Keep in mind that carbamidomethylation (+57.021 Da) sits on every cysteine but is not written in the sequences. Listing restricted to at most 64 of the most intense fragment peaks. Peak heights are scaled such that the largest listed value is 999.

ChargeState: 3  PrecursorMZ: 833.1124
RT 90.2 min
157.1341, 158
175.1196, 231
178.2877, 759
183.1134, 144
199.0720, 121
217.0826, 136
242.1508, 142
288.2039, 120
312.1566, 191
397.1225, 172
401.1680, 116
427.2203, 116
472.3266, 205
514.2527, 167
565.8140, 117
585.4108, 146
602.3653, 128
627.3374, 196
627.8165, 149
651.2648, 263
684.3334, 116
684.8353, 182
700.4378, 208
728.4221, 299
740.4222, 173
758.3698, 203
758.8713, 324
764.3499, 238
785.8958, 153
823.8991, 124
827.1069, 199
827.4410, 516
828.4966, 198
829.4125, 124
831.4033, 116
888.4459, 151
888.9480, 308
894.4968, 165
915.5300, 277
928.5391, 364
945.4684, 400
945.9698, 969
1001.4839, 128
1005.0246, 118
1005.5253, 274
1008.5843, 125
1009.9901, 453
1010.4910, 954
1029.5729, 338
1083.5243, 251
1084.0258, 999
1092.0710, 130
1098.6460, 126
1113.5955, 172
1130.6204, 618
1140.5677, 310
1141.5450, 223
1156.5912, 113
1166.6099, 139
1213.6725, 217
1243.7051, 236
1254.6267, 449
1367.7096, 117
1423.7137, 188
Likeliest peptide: AEGE[+14.0157]ILLDGDNILTNSQDIALLR - 80%; AE[+14.0157]GEILLDGDNILTNSQDIALLR - 5%
These differ only in where the modification sits.
Taxon: Escherichia coli
Ion assignments (top candidate):
157.1341, 158 (n/a)
175.1196, 231 (y1+)
178.2877, 759 (n/a)
183.1134, 144 (n/a)
199.0720, 121 (n/a)
217.0826, 136 (n/a)
242.1508, 142 (n/a)
288.2039, 120 (y2+)
312.1566, 191 (n/a)
397.1225, 172 (n/a)
401.1680, 116 (b4+)
427.2203, 116 (n/a)
472.3266, 205 (y4+)
514.2527, 167 (b5+)
565.8140, 117 (y10++)
585.4108, 146 (y5+)
602.3653, 128 (n/a)
627.3374, 196 (b6+)
627.8165, 149 (n/a)
651.2648, 263 (n/a)
684.3334, 116 (n/a)
684.8353, 182 (n/a)
700.4378, 208 (y6+)
728.4221, 299 (n/a)
740.4222, 173 (b7+)
758.3698, 203 (n/a)
758.8713, 324 (n/a)
764.3499, 238 (n/a)
785.8958, 153 (n/a)
823.8991, 124 (n/a)
827.1069, 199 (p-H2O+++)
827.4410, 516 (p-NH3+++)
828.4966, 198 (y7+)
829.4125, 124 (n/a)
831.4033, 116 (n/a)
888.4459, 151 (n/a)
888.9480, 308 (n/a)
894.4968, 165 (n/a)
915.5300, 277 (y8+)
928.5391, 364 (n/a)
945.4684, 400 (n/a)
945.9698, 969 (n/a)
1001.4839, 128 (n/a)
1005.0246, 118 (n/a)
1005.5253, 274 (n/a)
1008.5843, 125 (n/a)
1009.9901, 453 (n/a)
1010.4910, 954 (n/a)
1029.5729, 338 (y9+)
1083.5243, 251 (n/a)
1084.0258, 999 (n/a)
1092.0710, 130 (n/a)
1098.6460, 126 (n/a)
1113.5955, 172 (y10-NH3+)
1130.6204, 618 (y10+)
1140.5677, 310 (n/a)
1141.5450, 223 (b11+)
1156.5912, 113 (n/a)
1166.6099, 139 (n/a)
1213.6725, 217 (n/a)
1243.7051, 236 (y11+)
1254.6267, 449 (b12+)
1367.7096, 117 (b13+)
1423.7137, 188 (n/a)

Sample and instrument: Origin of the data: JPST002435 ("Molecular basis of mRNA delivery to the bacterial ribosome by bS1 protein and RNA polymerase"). Sample organism: Escherichia coli. Recorded for this sample: fraction: peptide SEC fraction 7. Proteolysis: trypsin. Fragment spectra were generated by HCD and measured on Orbitrap Fusion Lumos.